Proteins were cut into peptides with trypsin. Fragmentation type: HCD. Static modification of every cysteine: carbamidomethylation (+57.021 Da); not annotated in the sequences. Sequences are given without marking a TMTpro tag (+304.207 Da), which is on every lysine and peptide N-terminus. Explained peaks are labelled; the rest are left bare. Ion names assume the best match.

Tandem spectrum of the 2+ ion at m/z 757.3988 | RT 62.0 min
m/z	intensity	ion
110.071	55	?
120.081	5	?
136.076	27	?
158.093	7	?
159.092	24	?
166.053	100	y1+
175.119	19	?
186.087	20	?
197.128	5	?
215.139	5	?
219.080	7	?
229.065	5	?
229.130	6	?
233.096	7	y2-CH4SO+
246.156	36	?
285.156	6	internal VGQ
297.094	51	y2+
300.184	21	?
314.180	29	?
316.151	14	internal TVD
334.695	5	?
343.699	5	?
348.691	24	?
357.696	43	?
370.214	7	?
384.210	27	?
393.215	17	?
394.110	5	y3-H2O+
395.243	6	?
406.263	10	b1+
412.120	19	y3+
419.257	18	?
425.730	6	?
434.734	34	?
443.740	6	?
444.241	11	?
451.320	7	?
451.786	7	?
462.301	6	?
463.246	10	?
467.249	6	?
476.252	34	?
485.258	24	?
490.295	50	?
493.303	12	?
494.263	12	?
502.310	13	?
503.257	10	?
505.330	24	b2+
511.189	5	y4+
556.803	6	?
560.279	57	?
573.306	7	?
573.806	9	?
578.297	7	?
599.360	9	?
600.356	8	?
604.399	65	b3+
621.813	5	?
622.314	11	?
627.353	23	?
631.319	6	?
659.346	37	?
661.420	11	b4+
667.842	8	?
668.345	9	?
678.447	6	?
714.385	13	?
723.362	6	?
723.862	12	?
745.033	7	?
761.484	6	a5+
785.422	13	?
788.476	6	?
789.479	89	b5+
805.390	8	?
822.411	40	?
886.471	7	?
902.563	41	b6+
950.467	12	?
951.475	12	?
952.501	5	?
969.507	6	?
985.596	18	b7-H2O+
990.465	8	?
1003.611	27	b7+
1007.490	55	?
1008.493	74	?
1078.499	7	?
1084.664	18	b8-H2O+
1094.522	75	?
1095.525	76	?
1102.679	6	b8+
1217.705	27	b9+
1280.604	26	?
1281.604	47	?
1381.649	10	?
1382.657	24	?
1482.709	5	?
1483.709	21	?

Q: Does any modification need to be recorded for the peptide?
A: Yes. To be listed: oxidation on M11.

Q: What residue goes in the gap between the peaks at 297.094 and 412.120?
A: The spacing of 115.026 matches aspartate (D), whose residue mass is 115.027.

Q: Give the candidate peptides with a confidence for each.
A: TVVGQITVDMM[+15.9949]
ID confidence: 95%

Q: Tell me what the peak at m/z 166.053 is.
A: m/z: 166.053 | Ion: y1+ | Description: the last residue (M), charge 1+

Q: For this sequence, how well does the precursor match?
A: Calculation gives m/z 757.3999, hence an error of -1.4 ppm.

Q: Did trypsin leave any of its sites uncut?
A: No missed sites.

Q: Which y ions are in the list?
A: y1, y2, y3 and y4.